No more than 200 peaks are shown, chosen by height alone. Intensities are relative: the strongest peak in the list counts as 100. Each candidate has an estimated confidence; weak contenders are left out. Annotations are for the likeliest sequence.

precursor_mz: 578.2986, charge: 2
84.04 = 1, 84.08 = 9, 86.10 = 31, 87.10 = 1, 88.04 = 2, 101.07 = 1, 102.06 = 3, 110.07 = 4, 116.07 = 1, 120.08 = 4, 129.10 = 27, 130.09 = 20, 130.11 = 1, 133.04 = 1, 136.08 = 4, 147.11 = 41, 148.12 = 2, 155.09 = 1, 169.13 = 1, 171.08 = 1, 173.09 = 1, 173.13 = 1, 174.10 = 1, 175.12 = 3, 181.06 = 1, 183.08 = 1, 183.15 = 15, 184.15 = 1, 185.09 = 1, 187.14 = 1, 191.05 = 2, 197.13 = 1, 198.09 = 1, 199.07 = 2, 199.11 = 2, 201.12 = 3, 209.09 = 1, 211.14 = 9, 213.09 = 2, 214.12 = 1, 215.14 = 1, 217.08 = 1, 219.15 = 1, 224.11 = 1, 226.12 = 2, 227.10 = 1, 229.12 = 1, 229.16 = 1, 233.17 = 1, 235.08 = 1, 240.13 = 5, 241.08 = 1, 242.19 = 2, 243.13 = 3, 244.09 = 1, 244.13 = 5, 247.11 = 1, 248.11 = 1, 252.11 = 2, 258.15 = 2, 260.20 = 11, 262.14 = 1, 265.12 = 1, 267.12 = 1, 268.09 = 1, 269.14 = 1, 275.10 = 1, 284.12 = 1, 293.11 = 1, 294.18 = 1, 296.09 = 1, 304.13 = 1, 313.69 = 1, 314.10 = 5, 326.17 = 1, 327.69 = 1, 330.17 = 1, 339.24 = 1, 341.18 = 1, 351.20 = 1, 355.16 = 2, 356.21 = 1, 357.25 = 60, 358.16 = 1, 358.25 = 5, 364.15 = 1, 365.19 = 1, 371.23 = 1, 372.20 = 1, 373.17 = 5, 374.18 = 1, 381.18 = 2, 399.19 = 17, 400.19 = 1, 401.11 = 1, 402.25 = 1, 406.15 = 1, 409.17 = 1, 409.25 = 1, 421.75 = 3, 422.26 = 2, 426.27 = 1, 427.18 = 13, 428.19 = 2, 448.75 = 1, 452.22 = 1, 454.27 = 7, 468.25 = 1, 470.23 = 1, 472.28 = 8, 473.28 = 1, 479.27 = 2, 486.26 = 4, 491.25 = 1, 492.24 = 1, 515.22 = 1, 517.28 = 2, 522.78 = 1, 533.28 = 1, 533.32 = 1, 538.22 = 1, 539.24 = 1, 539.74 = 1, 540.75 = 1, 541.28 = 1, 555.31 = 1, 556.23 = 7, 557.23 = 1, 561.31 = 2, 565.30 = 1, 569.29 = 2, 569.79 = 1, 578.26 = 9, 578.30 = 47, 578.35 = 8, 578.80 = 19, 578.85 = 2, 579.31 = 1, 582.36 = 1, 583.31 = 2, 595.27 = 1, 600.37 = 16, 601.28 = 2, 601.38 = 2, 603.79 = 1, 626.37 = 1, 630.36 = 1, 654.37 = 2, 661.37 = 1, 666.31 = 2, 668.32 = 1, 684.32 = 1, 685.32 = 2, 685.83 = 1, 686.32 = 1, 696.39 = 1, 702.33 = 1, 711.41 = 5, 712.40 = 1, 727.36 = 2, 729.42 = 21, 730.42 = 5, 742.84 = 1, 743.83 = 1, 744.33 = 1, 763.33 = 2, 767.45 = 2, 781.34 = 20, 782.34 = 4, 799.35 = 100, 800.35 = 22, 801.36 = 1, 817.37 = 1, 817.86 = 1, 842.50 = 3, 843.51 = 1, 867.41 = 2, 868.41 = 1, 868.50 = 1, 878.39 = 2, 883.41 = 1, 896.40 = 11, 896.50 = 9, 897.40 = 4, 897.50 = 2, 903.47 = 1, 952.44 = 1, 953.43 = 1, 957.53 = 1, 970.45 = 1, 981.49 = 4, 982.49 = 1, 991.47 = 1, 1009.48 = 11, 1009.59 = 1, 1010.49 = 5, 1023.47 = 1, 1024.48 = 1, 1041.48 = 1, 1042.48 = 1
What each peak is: y1 +K 147.11; y2 +I 260.20; y3 +P 357.25; y4 +D 472.28; y5 +K 600.37; y6 +E 729.42; y7 +L 842.50; y7++ 421.75; y8 +D 957.53; y8++ 479.27; y9++ +S 522.78; b2 +[Glu->pyro-Glu]-ES 199.07; b3 +D 314.10; b4 +L 427.18; b5 +E 556.23; b6 +K 684.32; b7 +D 799.35; b8 +P 896.40; b9 +I 1009.48; y1-H2O 129.10; y1-NH3 130.09; y2-H2O 242.19; y3-H2O 339.24; y4-H2O 454.27; y5-H2O 582.36; y6-H2O 711.41; y6-H2O++ 356.21; b2-H2O 181.06; b3-H2O 296.09; b4-H2O 409.17; b5-H2O 538.22; b6-H2O 666.31; b7-H2O 781.34; b8-H2O 878.39; b9-H2O 991.47; a1 84.04; a2 171.08; a4 399.19; a8 868.41; a9 981.49; precursor-H2O++ 569.29; precursor++ 578.30; int. PI-CO 183.15; int. DP-CO 185.09; int. DL-CO 201.12; int. PI 211.14; int. DP 213.09; int. LE-CO 215.14; int. DL 229.12; int. EK-H2O 240.13; int. LE 243.13; int. KD 244.13; int. EK 258.15; int. DPI 326.17; int. KDP 341.18; int. EKD-H2O 355.16; int. DLE 358.16; int. LEK 371.23; int. EKD 373.17; int. EKDP 470.23; int. DLEK 486.26; K-NH3 immonium 84.08; L/I immonium 86.10; D immonium 88.04; E immonium 102.06; L/I immonium M+1 87.10; y1-H2O M+1 130.11; y1 M+1 148.12; int. PI-CO M+1 184.15; y3 M+1 358.25; int. EKD M+1 374.18; a4 M+1 400.19; y7++ M+1 422.26; b4 M+1 428.19; y4 M+1 473.28; b5 M+1 557.23; precursor-H2O++ M+1 569.79; precursor++ M+1 578.80; precursor++ M+2 579.31; y5 M+1 601.38; y6-H2O M+1 712.40; y6 M+1 730.42; b7-H2O M+1 782.34; b7 M+1 800.35; b7 M+2 801.36; y7 M+1 843.51; b8 M+1 897.40; a9 M+1 982.49; b9 M+1 1010.49
Top candidate: [Glu->pyro-Glu]-ESDLEKDPIK, probability 0.99
Modifications: cyclisation to pyroglutamate on the N-terminus
Error: +0.6 ppm
Cleavages seen: 9 of 9
Measured neutral mass: 1154.583 Da

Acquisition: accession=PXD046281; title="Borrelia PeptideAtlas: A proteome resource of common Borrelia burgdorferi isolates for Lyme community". The biological source of the sample is Borreliella burgdorferi. Recorded for this sample: run type: fraction series; strain: B31-5A4; extract: total proteome, high pH reversed-phase fractionation; fraction: fraction 6.